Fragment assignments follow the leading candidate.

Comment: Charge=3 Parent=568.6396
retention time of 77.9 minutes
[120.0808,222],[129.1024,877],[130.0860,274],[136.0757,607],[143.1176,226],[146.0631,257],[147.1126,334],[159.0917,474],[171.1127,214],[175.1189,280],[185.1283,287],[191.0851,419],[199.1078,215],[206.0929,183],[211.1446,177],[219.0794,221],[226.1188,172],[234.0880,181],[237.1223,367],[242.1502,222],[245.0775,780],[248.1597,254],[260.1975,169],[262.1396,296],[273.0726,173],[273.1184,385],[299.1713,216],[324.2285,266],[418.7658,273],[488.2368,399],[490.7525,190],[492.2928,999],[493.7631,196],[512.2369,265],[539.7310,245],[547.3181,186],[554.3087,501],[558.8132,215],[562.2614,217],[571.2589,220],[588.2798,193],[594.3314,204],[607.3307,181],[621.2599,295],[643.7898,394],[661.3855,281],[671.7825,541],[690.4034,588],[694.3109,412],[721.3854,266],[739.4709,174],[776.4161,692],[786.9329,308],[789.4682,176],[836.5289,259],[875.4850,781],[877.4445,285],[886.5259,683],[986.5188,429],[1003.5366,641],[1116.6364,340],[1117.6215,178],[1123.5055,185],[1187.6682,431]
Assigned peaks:
- y_1-H2O, 129.1024
- y_8, 875.4850
- y_7, 776.4161
- y_9, 1003.5366
- y_11, 1187.6682
- y_9-NH3, 986.5188
- a_2, 191.0851
- int(SNA), 273.1184
- y_10, 1116.6364
- y_1, 147.1126
- y_15^2, 786.9329
- y_6, 661.3855
- y_1-NH3, 130.0860
- b_2, 219.0794
- b_6-NH3, 571.2589
- int(NAL), 299.1713
- y_10^2, 558.8132
- y_11^2, 594.3314
- y_9-NH3^2, 493.7631
- b_6, 588.2798
- y_2, 260.1975
Ranking:
1) MSNALAIQVDSEGKIK: 0.99
Mods: none
Taxon: Homo sapiens
Neutral mass: 1702.897 Da
Residues the ladder does not order: N3-L5, S11-K14

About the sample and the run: The biological source of the sample is Homo sapiens. The sample: strain: HEK293T; material: cells. Proteins were proteolysed with trypsin. Peptide fragmentation: HCD.